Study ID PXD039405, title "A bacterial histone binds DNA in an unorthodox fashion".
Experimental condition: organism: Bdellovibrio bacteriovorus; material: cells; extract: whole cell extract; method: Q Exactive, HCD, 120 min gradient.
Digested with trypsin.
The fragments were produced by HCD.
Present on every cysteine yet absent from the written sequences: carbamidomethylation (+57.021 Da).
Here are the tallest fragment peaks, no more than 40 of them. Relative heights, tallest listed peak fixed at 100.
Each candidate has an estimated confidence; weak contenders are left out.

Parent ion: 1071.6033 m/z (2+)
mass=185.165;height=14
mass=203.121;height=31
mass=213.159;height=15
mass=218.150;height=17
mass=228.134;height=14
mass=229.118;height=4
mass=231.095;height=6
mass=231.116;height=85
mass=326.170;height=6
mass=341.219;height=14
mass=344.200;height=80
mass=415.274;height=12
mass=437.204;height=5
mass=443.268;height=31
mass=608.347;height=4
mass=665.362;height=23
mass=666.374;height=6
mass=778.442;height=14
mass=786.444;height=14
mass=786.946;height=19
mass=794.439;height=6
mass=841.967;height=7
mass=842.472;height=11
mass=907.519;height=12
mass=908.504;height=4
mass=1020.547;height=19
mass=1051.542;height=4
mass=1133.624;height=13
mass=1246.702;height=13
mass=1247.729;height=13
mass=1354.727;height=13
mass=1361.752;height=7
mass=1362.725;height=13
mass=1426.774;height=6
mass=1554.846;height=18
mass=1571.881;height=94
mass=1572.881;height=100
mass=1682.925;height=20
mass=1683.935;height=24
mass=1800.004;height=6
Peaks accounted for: [(185.165, "int. VI-CO"), (203.121, "a2"), (213.159, "int. VI"), (218.150, "y2"), (228.134, "int. VQ"), (229.118, "int. LD"), (231.116, "b2"), (326.170, "int. PLD"), (341.219, "int. IVQ"), (344.200, "b3"), (415.274, "a4"), (443.268, "b4"), (608.347, "y5"), (665.362, "y6"), (778.442, "y7"), (786.444, "y14(2+)"), (786.946, "y14(2+) isotope"), (841.967, "y15-NH3(2+)"), (842.472, "y15-NH3(2+) isotope"), (1020.547, "y9"), (1133.624, "y10"), (1361.752, "y12"), (1554.846, "y14-NH3"), (1571.881, "y14"), (1572.881, "y14 isotope"), (1682.925, "y15-NH3"), (1683.935, "y15-NH3 isotope")]
Potential peptides:
1. MVIVQPLDLLNQIGKFDAK: high, 99%
Modifications: none | Theoretical neutral mass: 2141.1918 Da | Intensity explained: 87% | Bonds covered: 11 of 18 | Protein's organism: Bdellovibrio bacteriovorus | Measured neutral mass: 2141.192 Da